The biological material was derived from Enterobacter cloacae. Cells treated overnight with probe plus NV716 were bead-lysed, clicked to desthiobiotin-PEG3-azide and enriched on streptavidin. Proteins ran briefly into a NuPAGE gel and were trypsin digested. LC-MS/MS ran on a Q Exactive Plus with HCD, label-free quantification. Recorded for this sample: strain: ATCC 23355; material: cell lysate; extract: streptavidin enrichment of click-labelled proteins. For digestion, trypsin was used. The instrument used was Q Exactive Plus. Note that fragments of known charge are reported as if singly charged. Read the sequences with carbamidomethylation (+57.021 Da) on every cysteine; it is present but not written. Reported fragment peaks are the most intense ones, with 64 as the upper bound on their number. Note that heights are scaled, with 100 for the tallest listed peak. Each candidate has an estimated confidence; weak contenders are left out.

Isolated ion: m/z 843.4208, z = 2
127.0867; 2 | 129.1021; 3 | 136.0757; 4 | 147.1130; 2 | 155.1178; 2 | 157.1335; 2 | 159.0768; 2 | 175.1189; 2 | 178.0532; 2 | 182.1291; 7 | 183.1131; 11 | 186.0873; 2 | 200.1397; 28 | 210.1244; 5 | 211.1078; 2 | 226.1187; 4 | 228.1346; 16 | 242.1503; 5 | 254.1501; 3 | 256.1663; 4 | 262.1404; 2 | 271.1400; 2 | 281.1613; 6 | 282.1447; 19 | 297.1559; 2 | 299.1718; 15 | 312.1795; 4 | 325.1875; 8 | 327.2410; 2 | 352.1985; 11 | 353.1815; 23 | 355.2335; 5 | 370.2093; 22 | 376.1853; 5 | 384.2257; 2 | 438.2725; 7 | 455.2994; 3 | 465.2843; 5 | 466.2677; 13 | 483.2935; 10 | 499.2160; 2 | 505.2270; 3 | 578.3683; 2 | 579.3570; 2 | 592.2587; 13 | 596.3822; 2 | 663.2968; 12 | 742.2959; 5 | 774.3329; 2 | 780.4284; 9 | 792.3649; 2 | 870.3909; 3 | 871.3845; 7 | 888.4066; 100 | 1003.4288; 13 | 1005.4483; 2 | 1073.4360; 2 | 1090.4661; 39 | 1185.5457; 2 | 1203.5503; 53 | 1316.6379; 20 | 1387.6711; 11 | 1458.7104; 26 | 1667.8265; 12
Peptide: QVAAILSDPQASENDK
Estimated confidence: 0.99
Modifications: none | Formula: C70H116N20O28 | Calculated monoisotopic mass: 1684.8268 Da | Precursor error: +0.2 ppm | Bonds covered: 13 of 15 | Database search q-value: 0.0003 | Neutral mass: 1684.827 Da
Ion assignments:
127.0867; 2 "?" | 129.1021; 3 "y1-H2O" | 136.0757; 4 "?" | 147.1130; 2 "y1" | 155.1178; 2 "?" | 157.1335; 2 "?" | 159.0768; 2 "internal AS" | 175.1189; 2 "?" | 178.0532; 2 "?" | 182.1291; 7 "?" | 183.1131; 11 "?" | 186.0873; 2 "?" | 200.1397; 28 "a2" | 210.1244; 5 "b2-H2O" | 211.1078; 2 "b2-NH3" | 226.1187; 4 "internal PQ" | 228.1346; 16 "b2" | 242.1503; 5 "internal VAA" | 254.1501; 3 "?" | 256.1663; 4 "internal AAI" | 262.1404; 2 "y2" | 271.1400; 2 "?" | 281.1613; 6 "b3-H2O" | 282.1447; 19 "b3-NH3" | 297.1559; 2 "internal PQA" | 299.1718; 15 "b3" | 312.1795; 4 "?" | 325.1875; 8 "?" | 327.2410; 2 "?" | 352.1985; 11 "b4-H2O" | 353.1815; 23 "b4-NH3" | 355.2335; 5 "internal VAAI" | 370.2093; 22 "b4" | 376.1853; 5 "y3" | 384.2257; 2 "?" | 438.2725; 7 "?" | 455.2994; 3 "a5" | 465.2843; 5 "b5-H2O" | 466.2677; 13 "b5-NH3" | 483.2935; 10 "b5" | 499.2160; 2 "?" | 505.2270; 3 "y4" | 578.3683; 2 "b6-H2O" | 579.3570; 2 "b6-NH3" | 592.2587; 13 "y5" | 596.3822; 2 "b6" | 663.2968; 12 "y6" | 742.2959; 5 "?" | 774.3329; 2 "y7-NH3" | 780.4284; 9 "b8-H2O" | 792.3649; 2 "?" | 870.3909; 3 "y8-H2O" | 871.3845; 7 "y8-NH3" | 888.4066; 100 "y8" | 1003.4288; 13 "y9" | 1005.4483; 2 "?" | 1073.4360; 2 "y10-NH3" | 1090.4661; 39 "y10" | 1185.5457; 2 "y11-H2O" | 1203.5503; 53 "y11" | 1316.6379; 20 "y12" | 1387.6711; 11 "y13" | 1458.7104; 26 "y14" | 1667.8265; 12 "?"